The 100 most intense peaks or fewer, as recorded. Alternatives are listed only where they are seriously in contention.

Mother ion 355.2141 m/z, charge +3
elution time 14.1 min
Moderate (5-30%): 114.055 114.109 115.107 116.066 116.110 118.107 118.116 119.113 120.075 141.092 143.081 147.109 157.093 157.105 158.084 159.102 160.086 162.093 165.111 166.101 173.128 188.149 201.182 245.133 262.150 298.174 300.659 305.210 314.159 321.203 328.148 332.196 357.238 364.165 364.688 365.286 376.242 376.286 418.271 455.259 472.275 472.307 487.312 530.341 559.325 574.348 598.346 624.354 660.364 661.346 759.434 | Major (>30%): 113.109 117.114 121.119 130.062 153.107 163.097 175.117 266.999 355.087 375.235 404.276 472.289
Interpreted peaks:
* 175.117 = y1 +R
* 262.150 = y2 +S
* 375.235 = y3 +L
* 472.289 = y4 +P
* 559.325 = y5 +S
* 660.364 = y6 +T
* 404.276 = b1 +[iTRAQ8plex]-V
* 455.259 = y4-NH3
* 487.312 = b2-H2O
* 574.348 = b3-H2O
* 376.286 = a1
* 298.174 = internal SPL
* 305.210 = intact tag
* 113.109 = reporter
* 114.109 = reporter
* 115.107 = reporter
* 116.110 = reporter
* 117.114 = reporter
* 118.107 = reporter
* 118.116 = reporter
* 119.113 = reporter
* 121.119 = reporter
* 376.242 = y3 13C
Match: [iTRAQ8plex]-VTSPLSR, fairly confident, 90%
PTMs: an iTRAQ 8-plex tag on the N-terminus
Chemical formula: C39[13C]7H82N13[15N]O14
Calculated monoisotopic mass: 1062.6340 Da
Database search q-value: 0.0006
Taxon: Thermococcus eurythermalis
Observed mass: 1062.620 Da
Order not shown by the fragments: none

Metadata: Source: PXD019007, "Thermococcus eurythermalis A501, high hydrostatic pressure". Sample source (organism): Thermococcus eurythermalis. Cleavage enzyme: trypsin. The measurements were made on TripleTOF 5600.